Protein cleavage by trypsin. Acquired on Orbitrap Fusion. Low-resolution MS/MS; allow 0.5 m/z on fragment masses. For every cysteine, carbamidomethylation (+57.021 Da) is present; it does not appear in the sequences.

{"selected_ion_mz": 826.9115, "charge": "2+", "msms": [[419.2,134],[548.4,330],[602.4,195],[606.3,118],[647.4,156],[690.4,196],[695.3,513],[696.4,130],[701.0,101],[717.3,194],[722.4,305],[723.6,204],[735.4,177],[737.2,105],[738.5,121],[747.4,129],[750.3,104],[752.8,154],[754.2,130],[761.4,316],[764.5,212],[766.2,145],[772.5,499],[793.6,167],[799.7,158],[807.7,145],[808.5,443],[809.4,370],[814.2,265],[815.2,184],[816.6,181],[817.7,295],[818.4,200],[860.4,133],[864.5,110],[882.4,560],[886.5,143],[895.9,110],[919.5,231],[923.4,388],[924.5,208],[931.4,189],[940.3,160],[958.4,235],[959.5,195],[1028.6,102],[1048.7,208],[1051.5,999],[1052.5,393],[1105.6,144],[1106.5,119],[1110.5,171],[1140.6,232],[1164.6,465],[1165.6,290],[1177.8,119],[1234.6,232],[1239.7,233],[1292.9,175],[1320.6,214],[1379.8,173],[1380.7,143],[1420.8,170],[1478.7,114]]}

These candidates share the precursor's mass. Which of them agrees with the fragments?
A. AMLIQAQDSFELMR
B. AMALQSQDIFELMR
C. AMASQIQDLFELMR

The answer is C, AMASQIQDLFELMR. How many b and y ions does each candidate match? 7 for A, 13 for B and 15 for C.

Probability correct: 99%
Fragment annotation:
y3	419.2
y4	548.4
y5	695.3
y6	808.5
y7	923.4
y8	1051.5
y9	1164.6
y10	1292.9
y11	1379.8
y11^2	690.4
b6	602.4
b9	958.4
b10	1105.6
b11	1234.6
b13	1478.7
b9-18	940.3
y5 isotope	696.4
y7 isotope	924.5
y8 isotope	1052.5
b10 isotope	1106.5
y9 isotope	1165.6
y11 isotope	1380.7